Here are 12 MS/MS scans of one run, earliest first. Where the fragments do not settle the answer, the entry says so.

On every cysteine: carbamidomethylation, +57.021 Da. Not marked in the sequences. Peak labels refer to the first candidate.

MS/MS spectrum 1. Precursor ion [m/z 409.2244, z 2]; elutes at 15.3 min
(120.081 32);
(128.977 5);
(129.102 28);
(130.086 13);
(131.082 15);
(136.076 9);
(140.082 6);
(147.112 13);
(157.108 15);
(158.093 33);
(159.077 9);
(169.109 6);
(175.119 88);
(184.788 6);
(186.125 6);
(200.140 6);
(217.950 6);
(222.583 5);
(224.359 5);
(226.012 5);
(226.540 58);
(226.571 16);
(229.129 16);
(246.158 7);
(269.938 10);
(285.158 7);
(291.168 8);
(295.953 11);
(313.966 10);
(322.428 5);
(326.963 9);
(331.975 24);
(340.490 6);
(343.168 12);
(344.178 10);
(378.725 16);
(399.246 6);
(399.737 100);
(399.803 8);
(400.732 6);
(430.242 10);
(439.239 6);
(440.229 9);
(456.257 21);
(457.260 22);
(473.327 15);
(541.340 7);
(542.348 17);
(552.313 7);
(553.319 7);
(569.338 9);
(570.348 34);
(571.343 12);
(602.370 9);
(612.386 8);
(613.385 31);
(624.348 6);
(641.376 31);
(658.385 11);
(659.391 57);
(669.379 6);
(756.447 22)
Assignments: -
What it could be: unassigned
Precursor neutral mass: 816.434 Da

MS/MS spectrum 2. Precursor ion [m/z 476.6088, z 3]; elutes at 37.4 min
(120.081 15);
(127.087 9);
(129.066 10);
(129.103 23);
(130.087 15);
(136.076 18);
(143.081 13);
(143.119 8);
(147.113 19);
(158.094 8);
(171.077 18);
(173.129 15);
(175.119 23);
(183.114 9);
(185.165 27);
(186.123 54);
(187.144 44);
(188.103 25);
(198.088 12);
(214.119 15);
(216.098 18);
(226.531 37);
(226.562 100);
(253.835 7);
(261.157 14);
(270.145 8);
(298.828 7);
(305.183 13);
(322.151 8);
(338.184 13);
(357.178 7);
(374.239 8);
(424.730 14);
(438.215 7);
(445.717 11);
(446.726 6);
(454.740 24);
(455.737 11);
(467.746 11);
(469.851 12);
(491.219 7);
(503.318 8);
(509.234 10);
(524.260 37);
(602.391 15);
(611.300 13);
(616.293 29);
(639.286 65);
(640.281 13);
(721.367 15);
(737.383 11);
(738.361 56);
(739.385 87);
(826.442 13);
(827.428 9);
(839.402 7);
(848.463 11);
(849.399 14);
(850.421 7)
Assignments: 129.103 y1-H2O, 130.087 y1-NH3, 147.113 y1, 305.183 y3, 357.178 b7++, 454.740 b9-NH3++, 503.318 y5, 602.391 y6, 616.293 b6, 826.442 b8
What it could be:
1. GTDKDVPIVVVGTK: 90%
Modifications: none | Precursor error: +1.0 ppm | Intensity explained: 15% | Bonds covered: 6 of 13 | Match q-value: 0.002 | Source protein: Uncharacterized protein (FOMPIDRAFT_1025304, S8DUB5) | Precursor neutral mass: 1426.805 Da

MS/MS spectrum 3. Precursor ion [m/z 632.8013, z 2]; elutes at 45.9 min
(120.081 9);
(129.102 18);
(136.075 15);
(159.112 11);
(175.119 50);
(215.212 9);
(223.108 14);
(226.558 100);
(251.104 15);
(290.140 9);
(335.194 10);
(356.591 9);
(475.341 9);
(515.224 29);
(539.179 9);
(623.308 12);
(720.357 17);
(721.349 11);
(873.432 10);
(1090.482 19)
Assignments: -
What it could be: none found
Precursor neutral mass: 1263.588 Da

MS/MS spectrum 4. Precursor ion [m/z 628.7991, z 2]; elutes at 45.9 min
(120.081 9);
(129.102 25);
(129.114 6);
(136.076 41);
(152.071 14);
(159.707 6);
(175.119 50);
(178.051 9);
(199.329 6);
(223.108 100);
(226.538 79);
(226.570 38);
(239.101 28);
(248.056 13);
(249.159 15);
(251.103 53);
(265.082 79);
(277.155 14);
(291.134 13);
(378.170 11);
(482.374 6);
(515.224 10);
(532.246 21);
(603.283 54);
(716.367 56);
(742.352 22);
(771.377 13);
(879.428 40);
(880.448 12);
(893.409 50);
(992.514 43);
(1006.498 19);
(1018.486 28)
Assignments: -
What it could be: no confident match
Precursor neutral mass: 1255.584 Da

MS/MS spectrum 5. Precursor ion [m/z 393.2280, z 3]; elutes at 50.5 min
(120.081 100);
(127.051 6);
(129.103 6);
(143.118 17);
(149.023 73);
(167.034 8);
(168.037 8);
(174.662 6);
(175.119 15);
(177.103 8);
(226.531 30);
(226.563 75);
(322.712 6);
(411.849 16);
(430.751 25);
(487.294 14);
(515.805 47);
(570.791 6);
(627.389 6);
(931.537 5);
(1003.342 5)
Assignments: 120.081 F immonium, 175.119 y1, 177.103 a2, 322.712 y5++, 430.751 y7++, 487.294 y8++, 515.805 y9++, 627.389 y5-NH3
What it could be:
1. FGISESLLRR: 98%
Modifications: none | Precursor error: +0.6 ppm | Intensity explained: 46% | Bonds covered: 5 of 9 | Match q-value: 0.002 | Precursor neutral mass: 1176.662 Da

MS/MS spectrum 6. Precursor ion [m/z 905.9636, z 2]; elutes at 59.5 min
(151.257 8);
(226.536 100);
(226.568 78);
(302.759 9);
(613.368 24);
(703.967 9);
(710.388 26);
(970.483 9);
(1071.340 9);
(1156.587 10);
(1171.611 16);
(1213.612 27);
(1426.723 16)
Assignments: 613.368 y5, 1156.587 y10, 1213.612 y11, 1426.723 y14
What it could be:
1. AIAEGGVGGEEEVPLEVR: 60%
Precursor neutral mass: 1809.913 Da

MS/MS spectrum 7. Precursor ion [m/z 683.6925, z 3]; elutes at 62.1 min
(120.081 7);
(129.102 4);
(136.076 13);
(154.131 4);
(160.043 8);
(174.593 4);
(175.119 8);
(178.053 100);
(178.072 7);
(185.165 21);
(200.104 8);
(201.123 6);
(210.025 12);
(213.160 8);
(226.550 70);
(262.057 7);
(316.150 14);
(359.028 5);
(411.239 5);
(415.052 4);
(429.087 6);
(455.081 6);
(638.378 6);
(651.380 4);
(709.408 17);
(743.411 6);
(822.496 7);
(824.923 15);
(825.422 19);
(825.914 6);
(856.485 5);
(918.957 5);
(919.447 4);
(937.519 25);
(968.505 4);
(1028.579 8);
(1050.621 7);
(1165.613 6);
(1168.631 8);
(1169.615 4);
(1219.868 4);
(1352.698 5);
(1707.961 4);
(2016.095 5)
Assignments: 136.076 Y immonium, 175.119 y1, 185.165 a2, 213.160 b2, 651.380 y5, 824.923 y14++, 825.422 y14++ M+1, 918.957 y16++, 1028.579 y8
What it could be:
1. VLSTPAEGEHTLYVTYLR: 85%
Modifications: none | Precursor error: -1.1 ppm | Intensity explained: 20% | Bonds covered: 5 of 17 | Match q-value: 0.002 | Source protein: DNA replication licensing factor MCM4 (FOMPIDRAFT_141428, S8F3R6) | Precursor neutral mass: 2048.056 Da

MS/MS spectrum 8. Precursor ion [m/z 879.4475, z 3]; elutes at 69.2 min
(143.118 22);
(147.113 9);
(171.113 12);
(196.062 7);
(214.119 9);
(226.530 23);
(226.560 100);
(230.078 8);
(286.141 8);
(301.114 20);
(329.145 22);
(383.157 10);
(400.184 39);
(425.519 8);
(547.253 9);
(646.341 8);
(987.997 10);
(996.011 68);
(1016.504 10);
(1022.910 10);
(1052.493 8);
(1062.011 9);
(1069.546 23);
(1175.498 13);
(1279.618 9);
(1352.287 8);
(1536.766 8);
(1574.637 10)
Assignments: 147.113 y1, 214.119 b2, 286.141 internal DAV, 301.114 internal NDA, 329.145 b3, 383.157 b4-NH3, 400.184 b4, 996.011 y20++, 1069.546 y21++
What it could be:
1. VNDAVFPACQGGPHNNTIAGIATALK: 60%
Precursor neutral mass: 2635.321 Da

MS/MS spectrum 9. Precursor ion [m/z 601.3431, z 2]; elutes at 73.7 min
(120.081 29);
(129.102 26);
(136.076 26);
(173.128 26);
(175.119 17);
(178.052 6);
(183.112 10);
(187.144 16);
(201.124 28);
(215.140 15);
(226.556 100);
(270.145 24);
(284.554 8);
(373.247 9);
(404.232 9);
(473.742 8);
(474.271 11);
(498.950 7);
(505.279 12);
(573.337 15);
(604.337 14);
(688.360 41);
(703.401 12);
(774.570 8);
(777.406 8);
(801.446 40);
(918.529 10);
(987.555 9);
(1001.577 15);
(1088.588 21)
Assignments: -
What it could be: no peptide assigned
Precursor neutral mass: 1200.672 Da

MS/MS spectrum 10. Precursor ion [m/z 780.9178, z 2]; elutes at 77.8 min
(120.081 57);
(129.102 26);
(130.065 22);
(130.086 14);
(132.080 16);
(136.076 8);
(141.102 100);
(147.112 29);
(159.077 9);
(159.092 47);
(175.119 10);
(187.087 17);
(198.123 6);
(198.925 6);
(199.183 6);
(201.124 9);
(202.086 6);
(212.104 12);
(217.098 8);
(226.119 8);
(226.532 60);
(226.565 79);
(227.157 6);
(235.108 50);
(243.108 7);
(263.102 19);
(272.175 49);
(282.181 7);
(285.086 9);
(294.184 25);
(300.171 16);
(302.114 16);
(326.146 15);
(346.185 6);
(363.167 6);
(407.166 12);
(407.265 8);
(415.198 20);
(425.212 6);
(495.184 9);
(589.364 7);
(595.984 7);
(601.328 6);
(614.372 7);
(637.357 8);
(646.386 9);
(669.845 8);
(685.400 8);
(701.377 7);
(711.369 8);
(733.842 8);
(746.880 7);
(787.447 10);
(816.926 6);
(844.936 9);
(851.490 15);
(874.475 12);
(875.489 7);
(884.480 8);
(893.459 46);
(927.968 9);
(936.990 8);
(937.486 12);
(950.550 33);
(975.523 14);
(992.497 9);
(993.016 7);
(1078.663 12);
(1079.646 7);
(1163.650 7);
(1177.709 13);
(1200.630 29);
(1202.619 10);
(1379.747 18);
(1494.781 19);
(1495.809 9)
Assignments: 120.081 F immonium, 129.102 y1-H2O, 130.086 y1-NH3, 147.112 y1, 159.077 a2, 407.265 y3, 495.184 b5-NH3, 637.357 y5, 851.490 y7, 950.550 y8, 1163.650 y10
What it could be:
1. DAPNNVVITTEFLK: 90%
Modifications: none | Precursor error: +1.0 ppm | Intensity explained: 17% | Bonds covered: 6 of 13 | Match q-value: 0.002 | Source protein: Mannosyl-oligosaccharide glucosidase (FOMPIDRAFT_148297, S8EP12) | Precursor neutral mass: 1559.821 Da
Likely also present: ISVPTSAGTLTIPQTSGSIALNGR (3+, m/z 781.10): 175.119 y1, 201.124 b2, 346.185 y3, 874.475 y9, 975.523 y10, 1200.630 y12

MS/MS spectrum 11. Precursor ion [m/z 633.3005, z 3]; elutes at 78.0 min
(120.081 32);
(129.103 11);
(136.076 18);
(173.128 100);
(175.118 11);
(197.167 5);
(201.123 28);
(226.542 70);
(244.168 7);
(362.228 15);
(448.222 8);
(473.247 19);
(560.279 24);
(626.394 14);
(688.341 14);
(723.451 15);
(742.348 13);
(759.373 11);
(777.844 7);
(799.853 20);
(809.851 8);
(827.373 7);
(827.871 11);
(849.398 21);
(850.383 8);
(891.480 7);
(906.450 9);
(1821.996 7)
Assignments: -
What it could be: no reliable match
Precursor neutral mass: 1896.880 Da

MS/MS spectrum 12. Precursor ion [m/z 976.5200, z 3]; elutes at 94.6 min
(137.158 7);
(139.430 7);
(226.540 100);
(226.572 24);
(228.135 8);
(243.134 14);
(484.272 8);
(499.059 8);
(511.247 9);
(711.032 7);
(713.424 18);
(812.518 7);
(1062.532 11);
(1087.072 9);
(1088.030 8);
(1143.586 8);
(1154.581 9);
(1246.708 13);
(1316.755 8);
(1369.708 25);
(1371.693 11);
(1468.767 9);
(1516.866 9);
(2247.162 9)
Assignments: 228.135 b2, 511.247 b5-H2O, 713.424 y6, 1087.072 y20++, 1143.586 y21++, 1316.755 y12
What it could be:
1. INEATLIAAQQQMAQAAFSQVPDVVKR: 60%
Precursor neutral mass: 2926.538 Da

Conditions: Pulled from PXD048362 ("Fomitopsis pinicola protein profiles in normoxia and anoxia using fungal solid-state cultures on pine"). Derived from Fomitopsis pinicola. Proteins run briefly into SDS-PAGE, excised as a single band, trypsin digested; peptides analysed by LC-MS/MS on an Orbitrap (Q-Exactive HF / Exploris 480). The protease used was trypsin. Acquired on Orbitrap Exploris 480.